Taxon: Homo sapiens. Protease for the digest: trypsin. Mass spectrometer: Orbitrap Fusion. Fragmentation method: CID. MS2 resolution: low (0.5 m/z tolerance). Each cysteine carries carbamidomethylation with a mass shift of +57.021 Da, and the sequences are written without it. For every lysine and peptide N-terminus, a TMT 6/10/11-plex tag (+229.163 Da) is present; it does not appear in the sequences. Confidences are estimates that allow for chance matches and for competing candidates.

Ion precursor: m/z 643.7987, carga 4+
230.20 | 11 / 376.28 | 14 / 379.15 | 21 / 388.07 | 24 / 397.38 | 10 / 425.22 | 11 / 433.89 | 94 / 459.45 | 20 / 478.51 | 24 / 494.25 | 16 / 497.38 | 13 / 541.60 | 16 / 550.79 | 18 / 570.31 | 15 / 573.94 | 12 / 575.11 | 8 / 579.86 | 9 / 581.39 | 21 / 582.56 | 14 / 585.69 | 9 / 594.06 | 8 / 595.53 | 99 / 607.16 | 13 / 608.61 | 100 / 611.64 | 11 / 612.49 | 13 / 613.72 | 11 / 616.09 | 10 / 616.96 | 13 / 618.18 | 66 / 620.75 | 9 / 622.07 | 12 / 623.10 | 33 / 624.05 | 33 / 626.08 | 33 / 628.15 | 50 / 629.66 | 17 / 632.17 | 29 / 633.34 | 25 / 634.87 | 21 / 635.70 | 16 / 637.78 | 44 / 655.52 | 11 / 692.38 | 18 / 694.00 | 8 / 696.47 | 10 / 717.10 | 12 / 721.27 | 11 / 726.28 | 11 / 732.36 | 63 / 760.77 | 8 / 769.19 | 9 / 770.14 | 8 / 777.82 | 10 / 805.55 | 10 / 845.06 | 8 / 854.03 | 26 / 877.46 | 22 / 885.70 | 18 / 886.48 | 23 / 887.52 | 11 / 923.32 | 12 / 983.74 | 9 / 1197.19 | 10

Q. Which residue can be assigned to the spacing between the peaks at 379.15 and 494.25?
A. The gap equals 115.10 and corresponds to aspartate (D), which has a residue mass of 115.03.

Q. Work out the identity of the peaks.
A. [(379.15, "y3 +FGR"), (494.25, "y4 +D"), (607.16, "y5 +I"), (721.27, "y6 +N"), (923.32, "y8 +SD"), (692.38, "y12^2+"), (760.77, "y13^2+ +H"), (854.03, "y14^2+ +W"), (376.28, "b6^2+"), (433.89, "b7^2+ +D"), (595.53, "b9^2+ +WH"), (459.45, "b10^3+ +W"), (717.10, "b11^2+ +G"), (478.51, "b11^3+"), (550.79, "b13^3+ +GC"), (579.86, "b14^3+ +S"), (618.18, "b15^3+ +D"), (983.74, "b16^2+ +N"), (694.00, "b17^3+ +I"), (732.36, "b18^3+ +D"), (845.06, "y14-H2O^2+")]

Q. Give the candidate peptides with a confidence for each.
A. RGPGGPDWHWGGCSDNIDFGR (99%)

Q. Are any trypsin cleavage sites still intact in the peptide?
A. The peptide has 1, after R1.